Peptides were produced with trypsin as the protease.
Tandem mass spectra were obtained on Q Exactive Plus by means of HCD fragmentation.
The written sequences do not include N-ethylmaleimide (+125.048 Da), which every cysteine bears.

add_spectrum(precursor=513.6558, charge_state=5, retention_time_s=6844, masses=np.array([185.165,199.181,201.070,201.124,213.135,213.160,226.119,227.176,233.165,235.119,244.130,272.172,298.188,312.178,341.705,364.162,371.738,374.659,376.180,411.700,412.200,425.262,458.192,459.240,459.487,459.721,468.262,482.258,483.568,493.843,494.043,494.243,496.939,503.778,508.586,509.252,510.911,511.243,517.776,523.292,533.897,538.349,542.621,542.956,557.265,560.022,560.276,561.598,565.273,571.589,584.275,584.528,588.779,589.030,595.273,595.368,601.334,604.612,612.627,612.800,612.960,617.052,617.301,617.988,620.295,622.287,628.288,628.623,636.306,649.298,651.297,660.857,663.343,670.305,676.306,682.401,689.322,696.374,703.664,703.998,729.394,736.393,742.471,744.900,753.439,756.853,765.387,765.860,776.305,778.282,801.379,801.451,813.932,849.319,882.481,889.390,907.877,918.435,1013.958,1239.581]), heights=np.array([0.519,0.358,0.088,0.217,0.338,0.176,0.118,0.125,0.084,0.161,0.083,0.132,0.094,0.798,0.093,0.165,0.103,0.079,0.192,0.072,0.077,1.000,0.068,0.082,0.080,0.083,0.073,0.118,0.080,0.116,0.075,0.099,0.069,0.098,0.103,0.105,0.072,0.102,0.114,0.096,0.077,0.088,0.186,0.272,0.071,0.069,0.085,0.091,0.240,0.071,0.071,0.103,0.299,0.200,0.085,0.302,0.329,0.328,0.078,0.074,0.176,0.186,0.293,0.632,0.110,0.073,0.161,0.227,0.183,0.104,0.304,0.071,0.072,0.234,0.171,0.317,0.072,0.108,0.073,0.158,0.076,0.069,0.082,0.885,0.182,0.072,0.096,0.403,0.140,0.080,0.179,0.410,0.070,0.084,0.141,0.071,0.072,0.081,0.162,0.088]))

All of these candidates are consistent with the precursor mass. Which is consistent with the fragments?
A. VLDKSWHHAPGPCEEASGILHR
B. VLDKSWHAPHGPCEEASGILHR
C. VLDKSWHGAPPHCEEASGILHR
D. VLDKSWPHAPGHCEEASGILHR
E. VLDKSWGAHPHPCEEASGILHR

Chosen: D (VLDKSWPHAPGHCEEASGILHR). Counting the matched b and y ions gives 23 for A, 26 for B, 23 for C, 28 for D and 23 for E.

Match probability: 0.99
Annotation: a2 = 185.165; y3²⁺ = 213.135; b2 = 213.160; int(APG) = 226.119; y5²⁺ = 298.188; y2 = 312.178; y6²⁺ = 341.705; y3 = 425.262; b8²⁺ = 482.258; y21⁵⁺ = 493.843; y21⁵⁺ 13C = 494.043; y21⁵⁺ 13C2 = 494.243; y13³⁺ = 510.911; y13³⁺ 13C = 511.243; b9²⁺ = 517.776; y4 = 538.349; b14³⁺ = 561.598; y5 = 595.368; b15³⁺ = 604.612; y16³⁺ = 612.627; y10²⁺ = 620.295; b16³⁺ = 628.288; b16³⁺ 13C = 628.623; b12²⁺ = 663.343; b18³⁺ = 676.306; y6 = 682.401; y18³⁺ = 703.664; y18³⁺ 13C = 703.998; b6 = 729.394; y7 = 753.439; y13-H2O²⁺ = 756.853; y13²⁺ = 765.860; int(PGHCEE) = 778.282; y14²⁺ = 801.379; y8 = 882.481; y16²⁺ = 918.435; b18²⁺ = 1013.958; y10 = 1239.581